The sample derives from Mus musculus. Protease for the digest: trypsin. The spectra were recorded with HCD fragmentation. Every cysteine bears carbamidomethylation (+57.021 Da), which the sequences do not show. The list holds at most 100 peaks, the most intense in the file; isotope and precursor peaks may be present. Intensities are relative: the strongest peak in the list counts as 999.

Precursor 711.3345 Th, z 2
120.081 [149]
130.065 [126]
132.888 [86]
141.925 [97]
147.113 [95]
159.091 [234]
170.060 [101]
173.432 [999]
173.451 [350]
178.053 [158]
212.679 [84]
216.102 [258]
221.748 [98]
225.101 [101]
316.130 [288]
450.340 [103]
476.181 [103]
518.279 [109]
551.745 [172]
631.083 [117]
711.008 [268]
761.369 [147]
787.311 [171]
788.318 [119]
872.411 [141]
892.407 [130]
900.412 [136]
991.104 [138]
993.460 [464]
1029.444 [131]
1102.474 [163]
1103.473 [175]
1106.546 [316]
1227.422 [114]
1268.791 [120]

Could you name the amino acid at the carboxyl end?
Lysine (K).

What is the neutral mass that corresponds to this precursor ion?
The neutral mass is 1420.654 Da, from (m/z − 1.00728) × 2.

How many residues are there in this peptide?
Residues: 11.

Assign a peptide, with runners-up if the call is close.
1. WEITMNEIEEK, 0.99

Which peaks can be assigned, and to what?
* 993.460 = y8
* 1106.546 = y9
* 316.130 = b2
* 159.091 = immonium W
* 761.369 = y6
* 892.407 = y7
* 518.279 = y4
* 476.181 = TMNE internal
* 147.113 = y1

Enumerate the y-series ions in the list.
y1, y4, y6, y7, y8 and y9.